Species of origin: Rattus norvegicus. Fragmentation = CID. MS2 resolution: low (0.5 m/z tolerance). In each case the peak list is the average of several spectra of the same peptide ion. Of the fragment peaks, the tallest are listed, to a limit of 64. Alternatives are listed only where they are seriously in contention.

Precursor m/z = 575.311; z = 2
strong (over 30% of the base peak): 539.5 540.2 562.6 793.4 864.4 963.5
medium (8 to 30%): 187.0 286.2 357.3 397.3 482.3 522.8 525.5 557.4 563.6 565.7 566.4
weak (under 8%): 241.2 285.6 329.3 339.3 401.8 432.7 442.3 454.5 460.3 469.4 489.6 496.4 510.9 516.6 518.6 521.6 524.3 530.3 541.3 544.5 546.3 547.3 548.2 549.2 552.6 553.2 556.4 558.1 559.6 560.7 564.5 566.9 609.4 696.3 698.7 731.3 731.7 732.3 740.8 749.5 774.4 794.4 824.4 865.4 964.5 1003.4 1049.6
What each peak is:
* 609.4 = y5
* 696.3 = y6 +S
* 793.4 = y7 +P
* 397.3 = y7(2+)
* 864.4 = y8 +A
* 432.7 = y8(2+)
* 963.5 = y9 +V
* 482.3 = y9(2+)
* 187.0 = b2 +SV
* 286.2 = b3 +V
* 357.3 = b4 +A
* 541.3 = b6 +PS
* 1003.4 = b10
* 522.8 = y10-18(2+)
* 339.3 = b4-18
* 329.3 = a4
* 566.4 = precursor-18(2+)
* 794.4 = y7 isotope
* 865.4 = y8 isotope
* 964.5 = y9 isotope
Sequence: SVVAPSLEGYK, 99%
Modified residues: none | Formula: C52H84N12O17 | Calculated mass: 1148.6077 Da | Share of listed intensity explained: 56% | Cleavages seen: 6 of 10